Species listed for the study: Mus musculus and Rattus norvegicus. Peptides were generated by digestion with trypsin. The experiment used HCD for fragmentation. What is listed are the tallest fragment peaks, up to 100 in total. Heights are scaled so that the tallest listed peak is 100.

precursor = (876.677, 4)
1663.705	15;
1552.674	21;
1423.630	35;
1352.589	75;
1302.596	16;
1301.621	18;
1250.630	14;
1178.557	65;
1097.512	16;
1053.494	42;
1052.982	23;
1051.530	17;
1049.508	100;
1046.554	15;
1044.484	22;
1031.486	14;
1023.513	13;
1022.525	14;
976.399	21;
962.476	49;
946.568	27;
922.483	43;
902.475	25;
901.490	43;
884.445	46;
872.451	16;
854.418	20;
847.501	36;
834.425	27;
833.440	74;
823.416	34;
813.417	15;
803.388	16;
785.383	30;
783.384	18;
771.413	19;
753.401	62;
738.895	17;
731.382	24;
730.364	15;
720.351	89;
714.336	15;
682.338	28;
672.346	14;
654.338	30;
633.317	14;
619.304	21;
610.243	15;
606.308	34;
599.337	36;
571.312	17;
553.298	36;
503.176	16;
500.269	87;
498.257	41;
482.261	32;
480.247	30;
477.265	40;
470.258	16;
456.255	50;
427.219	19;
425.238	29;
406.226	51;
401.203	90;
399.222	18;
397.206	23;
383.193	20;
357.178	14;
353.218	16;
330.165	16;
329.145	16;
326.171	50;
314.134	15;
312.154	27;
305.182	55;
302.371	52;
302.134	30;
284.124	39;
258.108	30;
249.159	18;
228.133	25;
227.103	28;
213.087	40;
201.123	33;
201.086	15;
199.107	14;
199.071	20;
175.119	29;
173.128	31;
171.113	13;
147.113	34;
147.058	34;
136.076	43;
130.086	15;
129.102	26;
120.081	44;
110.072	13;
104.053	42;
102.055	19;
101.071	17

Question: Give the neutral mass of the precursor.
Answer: 3502.679 Da, i.e. (m/z − 1.00728) × 4.

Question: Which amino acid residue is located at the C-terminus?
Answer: K, lysine.

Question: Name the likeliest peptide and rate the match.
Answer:
- VTEAVVATMPEGLTPDLVQEAC(+71.04)ESELNEATGTK, very likely, 90%

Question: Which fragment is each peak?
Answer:
- 101.071: Imm-Q
- 102.055: Imm-E
- 104.053: Imm-M
- 129.102: y1-H2O
- 130.086: y1-NH3
- 147.113: y1
- 171.113: AV internal
- 173.128: a2
- 199.107: TP internal
- 201.086: EA internal
- 201.123: b2
- 213.087: PD internal
- 227.103: PE internal
- 228.133: VQ internal
- 258.108: QE internal
- 284.124: PEG internal
- 302.134: TEA internal
- 305.182: y3
- 312.154: b3-H2O
- 314.134: TPD internal
- 326.171: PDL internal
- 329.145: QEA internal
- 330.165: b3
- 357.178: VQE internal
- 383.193: b4-H2O
- 397.206: PEGL internal
- 399.222: EAVV internal
- 401.203: b4
- 406.226: y4
- 425.238: PDLV internal
- 427.219: LTPD internal
- 470.258: LVQE internal
- 477.265: y5
- 482.261: b5-H2O
- 498.257: PEGLT internal
- 500.269: b5
- 553.298: PDLVQ internal
- 599.337: b6
- 606.308: y6
- 682.338: PDLVQE internal
- 720.351: y7
- 771.413: b8
- 833.440: y8
- 884.445: b9-H2O
- 902.475: b9
- 962.476: y9
- 1031.486: y10-H2O
- 1044.484: y19-NH3²⁺
- 1049.508: y10
- 1052.982: y19²⁺
- 1053.494: y19²⁺ isotope
- 1178.557: y11
- 1301.621: y24²⁺
- 1352.589: y12
- 1423.630: y13
- 1552.674: y14
- 1663.705: y15-NH3